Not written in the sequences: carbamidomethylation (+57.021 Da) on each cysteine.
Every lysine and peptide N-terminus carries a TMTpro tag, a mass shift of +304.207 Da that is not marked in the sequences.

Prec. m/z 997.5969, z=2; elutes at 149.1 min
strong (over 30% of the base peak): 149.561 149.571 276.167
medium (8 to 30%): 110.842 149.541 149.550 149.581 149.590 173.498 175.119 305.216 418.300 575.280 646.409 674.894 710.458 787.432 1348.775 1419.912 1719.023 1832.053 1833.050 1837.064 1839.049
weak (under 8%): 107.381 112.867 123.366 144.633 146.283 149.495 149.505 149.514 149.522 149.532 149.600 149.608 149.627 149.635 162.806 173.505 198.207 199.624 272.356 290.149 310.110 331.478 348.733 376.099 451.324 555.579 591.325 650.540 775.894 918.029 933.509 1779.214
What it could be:
1) LIDKEVISPDTR	secure
Mods: only the fixed ones
Formula: C76[13C]14H154N18[15N]4O27
Calculated mass: 1993.1705 Da
Precursor mass error: +4.4 ppm
Bonds covered: 6 of 11
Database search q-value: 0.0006
Protein: NADH-cytochrome b5 reductase 3 (Cyb5r3, Q9DCN2)
Protein's organism: Mus musculus
Measured neutral mass: 1993.179 Da
Stretches of unproven order: I2-D3, K4-E5, V6-I7, S8-D10
Peak labels: y1 = 175.119; y2 = 276.167; y5 = 575.280; y7 = 787.432; y9 = 1348.775; y9++ = 674.894; b1 = 418.300; b3 = 646.409; b7 = 1419.912; b7++ = 710.458; b10 = 1719.023; intact tag = 305.216

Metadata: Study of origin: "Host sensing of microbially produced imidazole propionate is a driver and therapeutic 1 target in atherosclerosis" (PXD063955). The material is from Mus musculus. The peptides come from proteins digested with trypsin. MS/MS on Orbitrap Fusion, fragmentation by HCD.